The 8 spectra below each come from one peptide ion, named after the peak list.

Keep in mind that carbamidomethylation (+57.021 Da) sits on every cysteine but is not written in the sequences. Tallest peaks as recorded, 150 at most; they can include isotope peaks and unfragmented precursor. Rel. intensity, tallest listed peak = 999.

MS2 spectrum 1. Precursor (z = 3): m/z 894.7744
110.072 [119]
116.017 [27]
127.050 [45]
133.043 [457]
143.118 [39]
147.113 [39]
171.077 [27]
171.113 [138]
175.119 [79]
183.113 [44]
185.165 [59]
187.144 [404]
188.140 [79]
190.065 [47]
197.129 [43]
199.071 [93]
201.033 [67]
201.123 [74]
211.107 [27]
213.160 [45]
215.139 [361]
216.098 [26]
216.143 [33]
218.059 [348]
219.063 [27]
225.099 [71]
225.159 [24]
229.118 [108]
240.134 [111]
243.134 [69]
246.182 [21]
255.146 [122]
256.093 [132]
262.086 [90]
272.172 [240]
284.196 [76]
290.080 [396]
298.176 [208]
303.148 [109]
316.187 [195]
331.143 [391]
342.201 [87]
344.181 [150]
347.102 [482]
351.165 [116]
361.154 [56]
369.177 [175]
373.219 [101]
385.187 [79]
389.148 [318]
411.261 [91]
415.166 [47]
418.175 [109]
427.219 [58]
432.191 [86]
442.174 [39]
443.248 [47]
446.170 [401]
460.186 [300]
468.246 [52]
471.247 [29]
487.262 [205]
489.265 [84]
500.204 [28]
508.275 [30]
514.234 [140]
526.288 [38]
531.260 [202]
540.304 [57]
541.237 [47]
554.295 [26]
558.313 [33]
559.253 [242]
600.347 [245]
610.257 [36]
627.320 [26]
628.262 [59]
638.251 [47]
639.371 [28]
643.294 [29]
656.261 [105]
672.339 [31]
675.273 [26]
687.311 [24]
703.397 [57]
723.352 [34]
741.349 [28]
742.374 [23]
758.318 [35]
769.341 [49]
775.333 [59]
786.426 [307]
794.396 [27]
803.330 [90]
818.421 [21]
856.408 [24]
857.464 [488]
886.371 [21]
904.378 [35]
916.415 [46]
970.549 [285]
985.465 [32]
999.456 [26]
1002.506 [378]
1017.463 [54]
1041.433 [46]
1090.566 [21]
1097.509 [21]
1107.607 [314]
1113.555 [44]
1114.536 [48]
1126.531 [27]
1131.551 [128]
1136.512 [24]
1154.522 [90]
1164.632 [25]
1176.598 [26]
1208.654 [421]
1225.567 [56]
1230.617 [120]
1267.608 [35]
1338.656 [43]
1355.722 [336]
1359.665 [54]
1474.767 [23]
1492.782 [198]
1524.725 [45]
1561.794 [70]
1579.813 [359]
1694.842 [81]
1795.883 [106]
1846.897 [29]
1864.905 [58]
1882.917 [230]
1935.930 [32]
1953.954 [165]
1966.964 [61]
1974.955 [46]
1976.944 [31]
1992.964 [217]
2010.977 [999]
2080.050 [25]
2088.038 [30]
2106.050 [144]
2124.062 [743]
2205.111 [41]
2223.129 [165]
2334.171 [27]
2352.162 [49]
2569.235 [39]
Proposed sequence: IGCEVIGASTDSHFTHLAWINTPR, very strong
Formula: C118H180N34O36S
Mass error: -0.2 ppm
Neutral mass: 2681.301 Da
Fragment annotation:
110.072: imm(H)
133.043: imm(C(cam))
143.118: a2
171.113: b2
175.119: y1
185.165: internal VI-CO
190.065: internal GC-CO
201.123: internal EV-CO
211.107: internal EV-H2O
213.160: internal VI
216.098: internal NT
218.059: internal GC
219.063: internal GC 13C
225.099: internal SH
229.118: internal EV
255.146: y2-NH3
262.086: internal CE-CO
272.172: y2
290.080: internal CE
303.148: a3
331.143: b3
342.201: internal EVI
347.102: internal GCE
373.219: y3
389.148: internal CEV
432.191: a4
442.174: b4-H2O
446.170: internal GCEV
460.186: b4
487.262: y4
531.260: a5
559.253: b5
600.347: y5
672.339: b6
786.426: y6
857.464: y7
970.549: y8
1107.607: y9
1176.598: y21^2+
1208.654: y10
1355.722: y11
1474.767: y12-H2O
1492.782: y12
1561.794: y13-H2O
1579.813: y13
1694.842: y14
1795.883: y15
1864.905: y16-H2O
1882.917: y16
1935.930: y17-H2O
1953.954: y17
1992.964: y18-H2O
2010.977: y18
2106.050: y19-H2O
2124.062: y19
2205.111: y20-H2O
2223.129: y20
2334.171: y21-H2O
2352.162: y21
2569.235: y23

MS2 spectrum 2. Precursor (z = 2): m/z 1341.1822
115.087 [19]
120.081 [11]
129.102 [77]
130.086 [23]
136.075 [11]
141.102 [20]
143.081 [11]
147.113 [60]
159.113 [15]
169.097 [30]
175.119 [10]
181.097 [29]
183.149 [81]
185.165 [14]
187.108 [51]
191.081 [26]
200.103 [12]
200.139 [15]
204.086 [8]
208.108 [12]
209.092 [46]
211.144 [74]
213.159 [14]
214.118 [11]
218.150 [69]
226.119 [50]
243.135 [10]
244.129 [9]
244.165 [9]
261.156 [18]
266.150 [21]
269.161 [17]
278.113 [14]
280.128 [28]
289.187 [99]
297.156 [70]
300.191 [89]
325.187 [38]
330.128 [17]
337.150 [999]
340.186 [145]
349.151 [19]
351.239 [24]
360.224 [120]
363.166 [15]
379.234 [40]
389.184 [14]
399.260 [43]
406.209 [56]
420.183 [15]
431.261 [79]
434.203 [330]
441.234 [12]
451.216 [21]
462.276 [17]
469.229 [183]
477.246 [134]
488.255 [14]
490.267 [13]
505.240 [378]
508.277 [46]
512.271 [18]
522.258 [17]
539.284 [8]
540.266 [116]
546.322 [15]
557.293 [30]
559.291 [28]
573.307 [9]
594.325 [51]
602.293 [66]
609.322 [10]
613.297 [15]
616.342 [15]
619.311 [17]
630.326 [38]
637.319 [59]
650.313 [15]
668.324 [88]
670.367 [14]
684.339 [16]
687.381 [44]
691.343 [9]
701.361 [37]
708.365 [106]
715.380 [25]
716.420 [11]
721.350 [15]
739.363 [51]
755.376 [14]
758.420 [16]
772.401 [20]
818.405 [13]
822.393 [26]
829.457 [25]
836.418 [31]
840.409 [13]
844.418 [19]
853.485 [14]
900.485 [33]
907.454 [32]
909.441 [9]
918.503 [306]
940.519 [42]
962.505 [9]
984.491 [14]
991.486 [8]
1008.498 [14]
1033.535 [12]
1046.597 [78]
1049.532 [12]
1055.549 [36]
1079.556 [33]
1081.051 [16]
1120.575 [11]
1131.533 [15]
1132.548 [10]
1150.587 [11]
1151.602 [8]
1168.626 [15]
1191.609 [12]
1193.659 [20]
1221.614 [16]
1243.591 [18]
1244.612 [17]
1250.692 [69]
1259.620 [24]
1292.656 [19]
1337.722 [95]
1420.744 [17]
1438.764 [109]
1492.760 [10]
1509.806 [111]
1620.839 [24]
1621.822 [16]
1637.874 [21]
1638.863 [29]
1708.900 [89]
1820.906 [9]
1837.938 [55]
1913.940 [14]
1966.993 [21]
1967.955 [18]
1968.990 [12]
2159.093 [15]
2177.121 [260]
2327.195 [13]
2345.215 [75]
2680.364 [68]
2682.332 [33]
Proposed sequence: (pyro)-QPQPAPLEEAQATSGFKPINYAAAAK, very strong
Formula: C121H185N31O38
Mass error: +0.1 ppm
Neutral mass: 2680.350 Da
Fragment annotation:
115.087: internal AA-CO
120.081: imm(F)
129.102: y1-H2O
130.086: y1-NH3
136.075: imm(Y)
141.102: internal PA-CO
143.081: internal AA
147.113: y1
169.097: internal PA
181.097: a2
183.149: internal PL-CO
191.081: b2-H2O
200.103: internal AQ
200.139: y2-H2O
209.092: b2
211.144: internal PL
214.118: internal AAA
218.150: y2
226.119: internal PQ
243.135: internal LE
266.150: internal PAP
278.113: internal NY
289.187: y3
297.156: internal QPA
325.187: internal PIN
330.128: internal EEA
337.150: b3
340.186: internal PLE
349.151: internal NYA
360.224: y4
379.234: internal PAPL
406.209: a4
431.261: y5
434.203: b4
469.229: internal PLEE
477.246: a5
505.240: b5
508.277: internal PAPLE
540.266: internal PLEEA
559.291: internal PINYA
594.325: y6
602.293: b6
630.326: internal PINYAA
637.319: internal PAPLEE
668.324: internal PLEEAQ
687.381: a7
691.343: y7-NH3
708.365: y7
715.380: b7
844.418: b8
918.503: y9
1046.597: y10
1193.659: y11
1243.591: b12
1250.692: y12
1259.620: b25-NH3^2+
1337.722: y13
1438.764: y14
1509.806: y15
1620.839: y16-NH3
1637.874: y16
1708.900: y17
1820.906: y18-NH3
1837.938: y18
1966.993: y19
2159.093: y21-H2O
2177.121: y21
2327.195: y23-H2O
2345.215: y23

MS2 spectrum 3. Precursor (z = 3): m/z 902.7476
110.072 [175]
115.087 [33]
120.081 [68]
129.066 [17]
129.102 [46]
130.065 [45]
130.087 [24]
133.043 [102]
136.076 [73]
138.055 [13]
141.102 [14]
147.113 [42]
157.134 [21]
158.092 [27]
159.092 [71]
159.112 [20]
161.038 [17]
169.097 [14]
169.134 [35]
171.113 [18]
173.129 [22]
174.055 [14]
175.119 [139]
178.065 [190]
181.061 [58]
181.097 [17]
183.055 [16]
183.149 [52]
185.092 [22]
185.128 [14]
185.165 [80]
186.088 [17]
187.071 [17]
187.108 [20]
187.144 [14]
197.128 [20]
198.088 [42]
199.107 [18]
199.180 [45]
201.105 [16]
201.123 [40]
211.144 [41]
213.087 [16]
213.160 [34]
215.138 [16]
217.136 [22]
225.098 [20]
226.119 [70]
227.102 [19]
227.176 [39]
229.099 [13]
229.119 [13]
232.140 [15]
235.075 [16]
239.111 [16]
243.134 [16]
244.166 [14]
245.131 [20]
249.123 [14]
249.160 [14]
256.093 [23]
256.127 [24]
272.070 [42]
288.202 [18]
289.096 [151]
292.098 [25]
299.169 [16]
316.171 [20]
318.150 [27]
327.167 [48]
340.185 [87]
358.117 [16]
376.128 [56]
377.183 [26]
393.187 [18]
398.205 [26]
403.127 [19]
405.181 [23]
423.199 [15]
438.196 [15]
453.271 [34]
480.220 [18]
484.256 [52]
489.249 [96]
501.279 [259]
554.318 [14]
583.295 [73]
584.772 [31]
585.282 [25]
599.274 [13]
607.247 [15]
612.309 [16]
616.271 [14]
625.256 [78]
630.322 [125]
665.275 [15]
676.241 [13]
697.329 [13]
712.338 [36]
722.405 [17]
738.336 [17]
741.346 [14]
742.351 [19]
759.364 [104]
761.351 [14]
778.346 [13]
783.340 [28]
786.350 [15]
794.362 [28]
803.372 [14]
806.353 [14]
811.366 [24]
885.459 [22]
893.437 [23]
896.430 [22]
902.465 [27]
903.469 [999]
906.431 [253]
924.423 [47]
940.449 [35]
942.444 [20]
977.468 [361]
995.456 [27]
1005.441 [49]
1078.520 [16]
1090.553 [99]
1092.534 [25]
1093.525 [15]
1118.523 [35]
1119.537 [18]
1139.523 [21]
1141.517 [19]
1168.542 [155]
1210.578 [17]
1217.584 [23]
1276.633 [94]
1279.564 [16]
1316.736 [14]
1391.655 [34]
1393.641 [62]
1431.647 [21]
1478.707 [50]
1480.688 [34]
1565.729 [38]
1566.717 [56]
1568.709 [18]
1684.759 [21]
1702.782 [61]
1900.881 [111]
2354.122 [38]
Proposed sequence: CQSM(ox)GLLPTHSSDWLAFEEPQTR, very strong
Formula: C116H176N32O39S2
Mass error: -0.2 ppm
Neutral mass: 2705.221 Da
Fragment annotation:
110.072: imm(H)
120.081: imm(F)
133.043: a1
157.134: internal LA-CO
158.092: y1-NH3
159.092: imm(W)
171.113: internal GL
175.119: y1
181.097: internal PT-H2O
183.149: internal LP-CO
185.128: internal LA
199.107: internal PT
199.180: internal LL-CO
211.144: internal LP
225.098: internal HS
226.119: internal PQ
227.102: internal EP
227.176: internal LL
235.075: internal SM(ox)
272.070: b2-NH3
289.096: b2
292.098: internal SM(ox)G
318.150: internal M(ox)GL
327.167: internal PQT
358.117: b3-H2O
376.128: b3
405.181: internal SM(ox)GL
423.199: internal PTHS
484.256: y4-NH3
501.279: y4
612.309: y5-H2O
625.256: internal PTHSSD
630.322: y5
676.241: b6-NH3
741.346: y6-H2O
742.351: b7-CH4SO
759.364: y6
806.353: b7
906.431: y7
940.449: b9-CH4SO
977.468: y8
1090.553: y9
1092.534: y19^2+
1141.517: b10
1276.633: y10
1391.655: y11
1565.729: y13
1684.759: y14-H2O
1702.782: y14
1900.881: y16

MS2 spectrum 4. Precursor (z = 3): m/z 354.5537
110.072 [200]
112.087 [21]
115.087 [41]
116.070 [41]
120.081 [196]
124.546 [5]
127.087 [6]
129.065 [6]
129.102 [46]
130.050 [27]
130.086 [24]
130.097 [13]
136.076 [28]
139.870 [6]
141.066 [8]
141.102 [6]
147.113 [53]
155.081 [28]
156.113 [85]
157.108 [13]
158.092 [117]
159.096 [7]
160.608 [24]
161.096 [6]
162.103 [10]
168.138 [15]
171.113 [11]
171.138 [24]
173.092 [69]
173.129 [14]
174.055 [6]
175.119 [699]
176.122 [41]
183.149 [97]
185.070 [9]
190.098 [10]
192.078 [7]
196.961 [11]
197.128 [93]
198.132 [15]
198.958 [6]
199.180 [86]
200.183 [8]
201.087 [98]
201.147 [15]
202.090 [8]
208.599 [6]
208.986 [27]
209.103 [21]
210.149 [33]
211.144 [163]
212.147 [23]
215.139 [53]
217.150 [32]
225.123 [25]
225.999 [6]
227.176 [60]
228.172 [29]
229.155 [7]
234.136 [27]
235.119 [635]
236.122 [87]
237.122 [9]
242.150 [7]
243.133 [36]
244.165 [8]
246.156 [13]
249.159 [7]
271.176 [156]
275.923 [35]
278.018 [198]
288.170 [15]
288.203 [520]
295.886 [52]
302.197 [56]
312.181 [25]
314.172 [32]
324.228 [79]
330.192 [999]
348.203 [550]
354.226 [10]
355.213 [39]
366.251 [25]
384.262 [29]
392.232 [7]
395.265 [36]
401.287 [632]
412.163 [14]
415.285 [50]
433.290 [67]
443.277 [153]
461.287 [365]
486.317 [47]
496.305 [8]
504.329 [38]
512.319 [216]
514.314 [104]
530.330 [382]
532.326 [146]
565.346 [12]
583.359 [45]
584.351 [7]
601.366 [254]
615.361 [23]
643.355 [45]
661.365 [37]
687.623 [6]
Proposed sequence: HPLIAELLR, very strong
Formula: C49H84N14O12
Mass error: -0.0 ppm
Neutral mass: 1060.639 Da
Fragment annotation:
110.072: imm(H)
112.087: imm(R-NH3)
157.108: y1-H2O
158.092: y1-NH3
159.096: y1-NH3 13C
173.092: internal AE-CO
175.119: y1
176.122: y1 13C
183.149: internal PL-CO
199.180: internal LI-CO
200.183: internal LI-CO 13C
201.087: internal AE
201.147: y3^2+
202.090: internal AE 13C
211.144: internal PL
212.147: internal PL 13C
215.139: internal EL-CO
225.123: internal EL-H2O
227.176: internal LI
235.119: b2
236.122: b2 13C
243.133: internal EL
271.176: y2-NH3
288.203: y2
314.172: internal IAE
324.228: internal PLI
330.192: b3-H2O
348.203: b3
384.262: y3-NH3
395.265: internal PLIA
401.287: y3
433.290: a4
443.277: b4-H2O
461.287: b4
504.329: a5
512.319: y4-H2O
514.314: b5-H2O
530.330: y4
532.326: b5
583.359: y5-H2O
601.366: y5
643.355: b6-H2O
661.365: b6

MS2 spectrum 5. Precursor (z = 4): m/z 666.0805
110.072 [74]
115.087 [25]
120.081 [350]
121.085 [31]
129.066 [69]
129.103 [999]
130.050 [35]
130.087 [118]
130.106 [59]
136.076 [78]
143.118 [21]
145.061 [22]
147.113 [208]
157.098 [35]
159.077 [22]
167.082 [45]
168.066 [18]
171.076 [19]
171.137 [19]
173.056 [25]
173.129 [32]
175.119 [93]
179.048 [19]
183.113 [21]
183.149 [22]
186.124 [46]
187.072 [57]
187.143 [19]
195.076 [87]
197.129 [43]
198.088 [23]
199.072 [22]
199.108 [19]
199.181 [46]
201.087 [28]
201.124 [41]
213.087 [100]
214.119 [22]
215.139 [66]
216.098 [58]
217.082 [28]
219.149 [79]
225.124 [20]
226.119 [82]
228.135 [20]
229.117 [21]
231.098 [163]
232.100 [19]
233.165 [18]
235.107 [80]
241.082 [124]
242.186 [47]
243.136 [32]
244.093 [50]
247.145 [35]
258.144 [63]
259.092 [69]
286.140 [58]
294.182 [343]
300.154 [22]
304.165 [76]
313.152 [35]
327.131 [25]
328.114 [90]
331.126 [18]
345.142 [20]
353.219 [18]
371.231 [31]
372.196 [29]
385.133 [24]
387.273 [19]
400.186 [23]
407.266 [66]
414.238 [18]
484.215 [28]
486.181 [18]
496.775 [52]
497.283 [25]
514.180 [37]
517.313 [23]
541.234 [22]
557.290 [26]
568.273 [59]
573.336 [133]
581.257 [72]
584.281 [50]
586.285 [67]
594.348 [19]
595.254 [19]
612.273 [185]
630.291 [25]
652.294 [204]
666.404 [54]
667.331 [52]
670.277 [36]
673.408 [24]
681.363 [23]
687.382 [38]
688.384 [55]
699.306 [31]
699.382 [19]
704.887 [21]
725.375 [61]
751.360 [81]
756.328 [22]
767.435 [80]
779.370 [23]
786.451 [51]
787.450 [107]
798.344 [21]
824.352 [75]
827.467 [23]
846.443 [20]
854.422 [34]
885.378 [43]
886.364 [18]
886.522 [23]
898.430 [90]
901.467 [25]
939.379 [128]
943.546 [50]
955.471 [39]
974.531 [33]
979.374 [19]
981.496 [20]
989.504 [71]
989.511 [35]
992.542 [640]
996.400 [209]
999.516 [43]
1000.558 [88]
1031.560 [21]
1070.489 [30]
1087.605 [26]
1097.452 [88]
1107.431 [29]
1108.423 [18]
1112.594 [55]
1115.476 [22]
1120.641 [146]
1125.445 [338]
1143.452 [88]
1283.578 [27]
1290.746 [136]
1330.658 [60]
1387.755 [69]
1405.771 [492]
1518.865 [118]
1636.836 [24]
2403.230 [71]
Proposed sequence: EESQRPDDGELDGLKPQSSSVIFK, strong
Formula: C113H181N31O43
Mass error: -0.0 ppm
Neutral mass: 2660.293 Da
Fragment annotation:
120.081: imm(F)
121.085: imm(F) 13C
129.103: y1-H2O
130.087: y1-NH3
130.106: y1-H2O 13C
145.061: internal DG-CO
147.113: y1
159.077: internal GE-CO
173.056: internal DG
187.072: internal GE
198.088: internal SQ-H2O
199.072: internal ES-H2O
201.124: internal LD-CO
213.087: internal PD
215.139: internal EL-CO
216.098: internal SQ
217.082: internal ES
225.124: internal EL-H2O
226.119: internal PQ
229.117: internal LD
231.098: a2
232.100: a2 13C
241.082: b2-H2O
242.186: internal LK
243.136: internal EL
259.092: b2
286.140: internal LDG
294.182: y2
300.154: internal GEL
313.152: internal PQS
327.131: internal ESQ-H2O
328.114: b3-H2O
345.142: internal ESQ
385.133: internal PDDG
400.186: internal PQSS
407.266: y3
414.238: internal DGLK
484.215: internal RPDD
496.775: y9^2+
514.180: internal PDDGE
586.285: internal PQSSSV
612.273: b5-H2O
630.291: b5
767.435: y7
824.352: b7-H2O
901.467: y17-H2O^2+
939.379: b8-H2O
974.531: y9-H2O
992.542: y9
996.400: b9-H2O
1120.641: y10
1125.445: b10-H2O
1143.452: b10
1290.746: y12
1387.755: y13-H2O
1405.771: y13
1518.865: y14
2403.230: y22

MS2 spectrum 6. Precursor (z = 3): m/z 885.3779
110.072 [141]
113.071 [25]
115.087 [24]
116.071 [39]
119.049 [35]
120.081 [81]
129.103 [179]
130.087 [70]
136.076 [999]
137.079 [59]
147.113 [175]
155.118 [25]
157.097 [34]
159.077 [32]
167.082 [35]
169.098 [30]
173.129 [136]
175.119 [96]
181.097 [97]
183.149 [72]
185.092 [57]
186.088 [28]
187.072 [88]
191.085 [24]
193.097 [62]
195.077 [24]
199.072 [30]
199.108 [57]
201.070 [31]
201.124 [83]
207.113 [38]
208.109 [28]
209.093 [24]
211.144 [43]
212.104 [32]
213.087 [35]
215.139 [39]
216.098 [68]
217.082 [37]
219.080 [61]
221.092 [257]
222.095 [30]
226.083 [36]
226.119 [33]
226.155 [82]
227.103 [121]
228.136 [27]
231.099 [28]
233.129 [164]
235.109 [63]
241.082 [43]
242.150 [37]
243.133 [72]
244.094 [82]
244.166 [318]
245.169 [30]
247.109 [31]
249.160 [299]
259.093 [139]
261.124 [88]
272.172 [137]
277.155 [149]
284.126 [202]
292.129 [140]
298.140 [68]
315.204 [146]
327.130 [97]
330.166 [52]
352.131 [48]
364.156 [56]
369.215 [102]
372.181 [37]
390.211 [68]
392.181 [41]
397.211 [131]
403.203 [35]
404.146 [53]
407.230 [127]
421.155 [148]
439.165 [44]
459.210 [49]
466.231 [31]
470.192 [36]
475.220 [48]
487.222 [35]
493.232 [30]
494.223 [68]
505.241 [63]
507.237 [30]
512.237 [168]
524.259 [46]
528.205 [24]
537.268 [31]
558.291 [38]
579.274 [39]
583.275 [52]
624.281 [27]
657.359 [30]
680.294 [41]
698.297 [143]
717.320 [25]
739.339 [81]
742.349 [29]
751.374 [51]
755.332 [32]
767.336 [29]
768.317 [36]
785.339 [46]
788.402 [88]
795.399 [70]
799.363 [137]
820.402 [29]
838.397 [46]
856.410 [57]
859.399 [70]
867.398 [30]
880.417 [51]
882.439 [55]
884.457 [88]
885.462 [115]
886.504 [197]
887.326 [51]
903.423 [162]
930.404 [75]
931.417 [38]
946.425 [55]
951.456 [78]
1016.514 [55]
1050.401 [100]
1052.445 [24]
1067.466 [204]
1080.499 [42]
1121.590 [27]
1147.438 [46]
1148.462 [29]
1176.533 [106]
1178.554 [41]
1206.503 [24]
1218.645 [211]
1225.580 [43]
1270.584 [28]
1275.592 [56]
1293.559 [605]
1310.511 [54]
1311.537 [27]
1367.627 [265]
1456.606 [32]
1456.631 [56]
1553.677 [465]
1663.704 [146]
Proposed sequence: YGMSIEEYQPYPEHMGYGDYPK, very strong
Formula: C121H164N26O38S2
Mass error: -0.8 ppm
Neutral mass: 2653.112 Da
Fragment annotation:
110.072: imm(H)
129.103: y1-H2O
130.087: y1-NH3
136.076: imm(Y)
137.079: imm(Y) 13C
147.113: y1
193.097: a2
221.092: b2
222.095: b2 13C
226.155: y2-H2O
244.166: y2
245.169: y2 13C
330.166: internal SIE
352.131: b3
407.230: y3
421.155: b4-H2O
439.165: b4
459.210: internal SIEE
487.222: internal PYPE
579.274: y5
624.281: internal PYPEH
799.363: y7
930.404: y8
1067.466: y9
1293.559: y11
1456.631: y12
1553.677: y13

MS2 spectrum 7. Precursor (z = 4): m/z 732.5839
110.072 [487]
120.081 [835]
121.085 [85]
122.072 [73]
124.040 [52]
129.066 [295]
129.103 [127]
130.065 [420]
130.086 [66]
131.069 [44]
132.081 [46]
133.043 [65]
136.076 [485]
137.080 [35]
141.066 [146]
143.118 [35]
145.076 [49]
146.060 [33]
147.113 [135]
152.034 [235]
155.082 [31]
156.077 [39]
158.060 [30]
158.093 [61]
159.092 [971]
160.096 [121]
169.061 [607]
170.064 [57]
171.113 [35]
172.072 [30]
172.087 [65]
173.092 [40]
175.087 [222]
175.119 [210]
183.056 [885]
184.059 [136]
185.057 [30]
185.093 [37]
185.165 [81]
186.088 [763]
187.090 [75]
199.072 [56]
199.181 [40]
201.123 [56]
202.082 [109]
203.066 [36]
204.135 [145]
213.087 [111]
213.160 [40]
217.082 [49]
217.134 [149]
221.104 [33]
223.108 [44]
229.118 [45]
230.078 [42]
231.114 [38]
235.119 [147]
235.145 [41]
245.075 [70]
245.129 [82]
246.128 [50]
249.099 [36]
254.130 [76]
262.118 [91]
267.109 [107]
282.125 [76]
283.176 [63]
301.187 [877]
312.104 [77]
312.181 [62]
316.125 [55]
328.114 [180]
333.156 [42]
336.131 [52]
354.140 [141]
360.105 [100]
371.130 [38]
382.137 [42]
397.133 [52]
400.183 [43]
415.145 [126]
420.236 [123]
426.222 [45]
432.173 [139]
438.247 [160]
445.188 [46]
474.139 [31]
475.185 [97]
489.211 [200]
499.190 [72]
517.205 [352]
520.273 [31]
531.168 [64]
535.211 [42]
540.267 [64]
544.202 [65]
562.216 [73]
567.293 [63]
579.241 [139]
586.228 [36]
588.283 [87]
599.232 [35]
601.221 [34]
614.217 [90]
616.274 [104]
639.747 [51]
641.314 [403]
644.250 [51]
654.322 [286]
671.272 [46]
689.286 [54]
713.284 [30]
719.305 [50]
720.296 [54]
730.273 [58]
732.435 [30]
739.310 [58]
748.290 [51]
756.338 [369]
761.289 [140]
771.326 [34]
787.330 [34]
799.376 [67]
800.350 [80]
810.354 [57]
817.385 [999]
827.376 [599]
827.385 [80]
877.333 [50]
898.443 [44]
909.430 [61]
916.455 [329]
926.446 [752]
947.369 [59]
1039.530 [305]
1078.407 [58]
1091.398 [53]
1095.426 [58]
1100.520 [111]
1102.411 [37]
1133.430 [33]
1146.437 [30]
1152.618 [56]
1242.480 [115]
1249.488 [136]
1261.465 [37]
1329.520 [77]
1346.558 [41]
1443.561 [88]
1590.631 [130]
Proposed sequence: GQFNSPHGFCLGNDEDIIVADTNNHR, strong
Formula: C123H183N39O43S
Mass error: +0.4 ppm
Neutral mass: 2926.306 Da
Fragment annotation:
110.072: imm(H)
120.081: imm(F)
121.085: imm(F) 13C
133.043: imm(C(cam))
158.093: a2
169.061: b2-NH3
170.064: b2-NH3 13C
175.119: y1
186.088: b2
187.090: b2 13C
312.181: y2
333.156: b3
360.105: internal DED
400.183: internal LGND
426.222: y3
445.188: internal CLGN
517.205: b5-NH3
520.273: y9^2+
540.267: y4
641.314: y5
739.310: y6-NH3
756.338: y6
810.354: y7-NH3
827.376: y7
926.446: y8
1039.530: y9
1152.618: y10

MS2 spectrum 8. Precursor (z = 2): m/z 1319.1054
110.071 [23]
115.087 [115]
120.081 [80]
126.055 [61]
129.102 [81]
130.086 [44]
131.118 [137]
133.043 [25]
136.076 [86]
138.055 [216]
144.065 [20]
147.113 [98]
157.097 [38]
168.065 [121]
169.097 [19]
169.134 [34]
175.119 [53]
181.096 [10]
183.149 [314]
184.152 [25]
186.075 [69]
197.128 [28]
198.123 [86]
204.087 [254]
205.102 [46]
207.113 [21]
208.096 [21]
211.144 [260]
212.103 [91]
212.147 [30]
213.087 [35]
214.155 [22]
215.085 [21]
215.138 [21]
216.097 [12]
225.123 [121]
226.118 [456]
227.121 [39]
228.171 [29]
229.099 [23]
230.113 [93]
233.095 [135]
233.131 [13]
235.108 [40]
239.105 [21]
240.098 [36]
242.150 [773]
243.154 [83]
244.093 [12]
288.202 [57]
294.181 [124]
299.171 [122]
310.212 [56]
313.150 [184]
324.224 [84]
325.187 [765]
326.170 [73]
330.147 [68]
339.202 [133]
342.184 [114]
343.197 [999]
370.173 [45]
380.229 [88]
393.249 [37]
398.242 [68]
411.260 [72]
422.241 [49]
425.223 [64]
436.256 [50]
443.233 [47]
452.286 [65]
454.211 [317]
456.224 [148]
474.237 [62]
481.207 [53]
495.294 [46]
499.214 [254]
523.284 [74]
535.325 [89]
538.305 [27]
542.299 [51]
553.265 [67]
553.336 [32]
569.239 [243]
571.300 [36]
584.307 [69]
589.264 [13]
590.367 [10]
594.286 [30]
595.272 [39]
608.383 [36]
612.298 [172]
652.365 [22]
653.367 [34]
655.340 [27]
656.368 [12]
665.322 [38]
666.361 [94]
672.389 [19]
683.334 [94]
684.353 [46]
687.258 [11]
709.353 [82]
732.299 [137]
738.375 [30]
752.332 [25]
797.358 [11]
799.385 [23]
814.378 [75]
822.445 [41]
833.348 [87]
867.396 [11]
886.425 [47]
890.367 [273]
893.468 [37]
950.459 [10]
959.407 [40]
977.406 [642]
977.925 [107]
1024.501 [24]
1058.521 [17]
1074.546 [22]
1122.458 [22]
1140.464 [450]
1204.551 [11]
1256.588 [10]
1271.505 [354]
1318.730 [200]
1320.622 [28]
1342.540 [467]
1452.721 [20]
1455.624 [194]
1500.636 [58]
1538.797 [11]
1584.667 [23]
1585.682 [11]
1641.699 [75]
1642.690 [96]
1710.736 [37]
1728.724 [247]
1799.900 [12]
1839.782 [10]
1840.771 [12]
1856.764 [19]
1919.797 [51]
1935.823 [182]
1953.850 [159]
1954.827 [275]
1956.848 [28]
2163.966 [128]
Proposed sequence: LQTMPLPQSGEIAMYSGTYDCFK, very strong
Formula: C116H177N27O37S3
Mass error: +0.1 ppm
Neutral mass: 2636.196 Da
Fragment annotation:
120.081: imm(F)
129.102: y1-H2O
130.086: y1-NH3
133.043: imm(C(cam))
136.076: imm(Y)
147.113: y1
183.149: internal PL-CO
184.152: internal PL-CO 13C
198.123: internal PQ-CO
205.102: internal TM-CO
211.144: internal PL
212.103: internal QT-H2O
212.147: internal PL 13C
214.155: a2
215.085: internal TM-H2O
216.097: internal QS
225.123: b2-NH3
226.118: internal PQ
227.121: internal PQ 13C
229.099: internal MP
230.113: internal QT
233.095: internal TM
242.150: b2
243.154: b2 13C
294.181: y2
313.150: internal PQS
325.187: b3-H2O
326.170: b3-NH3
330.147: internal TMP
339.202: internal LPQ
342.184: internal MPL
343.197: b3
370.173: internal PQSG
436.256: internal PLPQ
443.233: internal TMPL
454.211: y3
456.224: b4-H2O
474.237: b4
499.214: internal PQSGE
523.284: internal PLPQS
569.239: y4
612.298: internal PQSGEI
666.361: b6-H2O
732.299: y5
833.348: y6
890.367: y7
977.406: y8
1122.458: y9-H2O
1140.464: y9
1271.505: y10
1342.540: y11
1455.624: y12
1584.667: y13
1585.682: y13 13C
1641.699: y14
1642.690: y14 13C
1728.724: y15
1856.764: y16
1935.823: y17-H2O
2163.966: y19

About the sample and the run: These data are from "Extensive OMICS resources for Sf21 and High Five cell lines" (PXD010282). The study covers Spodoptera frugiperda and Trichoplusia ni. Digestion: trypsin. Processing: isotope clusters collapsed and converted to charge 1; other peaks left as measured.